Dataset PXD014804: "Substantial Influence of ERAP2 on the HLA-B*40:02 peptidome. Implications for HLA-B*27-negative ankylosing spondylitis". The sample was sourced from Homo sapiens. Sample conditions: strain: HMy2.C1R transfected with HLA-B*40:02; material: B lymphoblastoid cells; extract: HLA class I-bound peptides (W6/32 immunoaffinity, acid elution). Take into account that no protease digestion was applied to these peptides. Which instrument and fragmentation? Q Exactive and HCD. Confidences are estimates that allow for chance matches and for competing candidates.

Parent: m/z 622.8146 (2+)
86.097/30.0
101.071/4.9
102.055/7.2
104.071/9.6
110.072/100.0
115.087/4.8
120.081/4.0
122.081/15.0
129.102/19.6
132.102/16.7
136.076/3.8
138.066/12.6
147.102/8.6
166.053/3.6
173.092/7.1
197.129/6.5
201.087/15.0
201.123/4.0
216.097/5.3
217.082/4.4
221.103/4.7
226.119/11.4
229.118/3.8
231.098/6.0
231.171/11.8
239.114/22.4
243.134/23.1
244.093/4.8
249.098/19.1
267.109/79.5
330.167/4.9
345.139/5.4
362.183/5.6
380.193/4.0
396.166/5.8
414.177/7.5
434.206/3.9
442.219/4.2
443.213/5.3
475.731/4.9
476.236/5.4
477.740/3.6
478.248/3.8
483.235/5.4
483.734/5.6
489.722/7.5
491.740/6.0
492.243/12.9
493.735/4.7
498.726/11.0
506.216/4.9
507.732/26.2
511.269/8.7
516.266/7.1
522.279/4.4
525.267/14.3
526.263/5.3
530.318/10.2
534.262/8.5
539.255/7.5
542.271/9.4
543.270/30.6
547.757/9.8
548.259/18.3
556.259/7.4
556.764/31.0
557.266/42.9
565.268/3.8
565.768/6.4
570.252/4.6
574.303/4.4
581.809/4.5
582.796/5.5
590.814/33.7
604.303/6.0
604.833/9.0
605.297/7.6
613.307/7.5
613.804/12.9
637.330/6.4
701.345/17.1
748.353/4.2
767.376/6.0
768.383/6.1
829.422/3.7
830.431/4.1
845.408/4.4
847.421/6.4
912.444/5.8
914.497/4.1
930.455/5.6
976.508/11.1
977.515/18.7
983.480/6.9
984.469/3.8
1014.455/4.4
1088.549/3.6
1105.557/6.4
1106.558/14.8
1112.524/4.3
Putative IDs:
  HELEKM[Oxidation]TEVL: 99%
Mods: oxidation on M6 | Molecular formula: C53H89N13O19S | Theoretical neutral mass: 1243.6118 Da | Explained intensity: 43% | Source protein: Tuftelin-interacting protein 11 (TFIP11, Q9UBB9) | Protein's organism: Homo sapiens | Precursor neutral mass: 1243.615 Da | Order taken from the database: H1-E2, E4-K5, M6-T7
Fragment annotation:
- 86.097: Imm-L/I
- 102.055: Imm-E
- 110.072: Imm-H
- 132.102: y1
- 231.171: y2
- 239.114: a2
- 249.098: b2-H2O
- 267.109: b2
- 330.167: int. TEV
- 362.183: b3-H2O
- 380.193: b3
- 434.206: b7-H2O^2
- 443.213: b7^2
- 498.726: b8-H2O^2
- 507.732: b8^2
- 548.259: b9-H2O^2
- 557.266: b9^2
- 590.814: precursor-CH4SO^2
- 613.804: precursor-H2O^2
- 637.330: b5
- 847.421: y7-H2O
- 1014.455: b8
Looks chimeric with: HEFKPQSGAEI/2 at m/z 621.81, with b3 414.177, y5 476.236, b4 542.271, y7 701.345, y9 976.508, y10 1105.557